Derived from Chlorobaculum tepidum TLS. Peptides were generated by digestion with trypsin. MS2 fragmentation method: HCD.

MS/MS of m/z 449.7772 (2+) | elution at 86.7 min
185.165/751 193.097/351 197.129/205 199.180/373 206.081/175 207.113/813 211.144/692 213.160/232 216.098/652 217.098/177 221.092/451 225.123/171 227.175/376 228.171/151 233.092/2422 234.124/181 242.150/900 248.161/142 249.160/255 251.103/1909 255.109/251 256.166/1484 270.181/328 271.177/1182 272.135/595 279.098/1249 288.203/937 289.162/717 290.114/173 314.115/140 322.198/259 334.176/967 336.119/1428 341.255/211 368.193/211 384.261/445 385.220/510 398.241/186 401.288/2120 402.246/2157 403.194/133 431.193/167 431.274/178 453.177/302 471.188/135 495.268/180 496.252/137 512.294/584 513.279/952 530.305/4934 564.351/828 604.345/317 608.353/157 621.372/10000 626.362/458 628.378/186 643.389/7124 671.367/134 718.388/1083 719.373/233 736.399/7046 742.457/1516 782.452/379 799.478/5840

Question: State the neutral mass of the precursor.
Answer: The expression (m/z − 1.00728) × 2 evaluates to 897.540 Da.

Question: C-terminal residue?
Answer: Residue: arginine (R).

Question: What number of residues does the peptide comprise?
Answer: 8 residues.

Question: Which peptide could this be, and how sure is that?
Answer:
1) VGVLQLNR	99%

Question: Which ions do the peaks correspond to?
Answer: 228.171 (a3+); 256.166 (b3+); 270.181 (internal GVL); 272.135 (y2-NH3+); 289.162 (y2+); 322.198 (y5++); 385.220 (y3-NH3+); 398.241 (internal GVLQ); 402.246 (y3+); 512.294 (y4-H2O+); 513.279 (y4-NH3+); 530.305 (y4+); 626.362 (y5-NH3+); 643.389 (y5+); 742.457 (y6+); 782.452 (y7-NH3+); 799.478 (y7+)
Further peaks fit a co-eluting peptide: YDGYLLR (2+, m/z 450.23): 279.098 (b2+); 288.203 (y2+); 336.119 (b3+); 401.288 (y3+); 564.351 (y4+); 621.372 (y5+); 736.399 (y6+)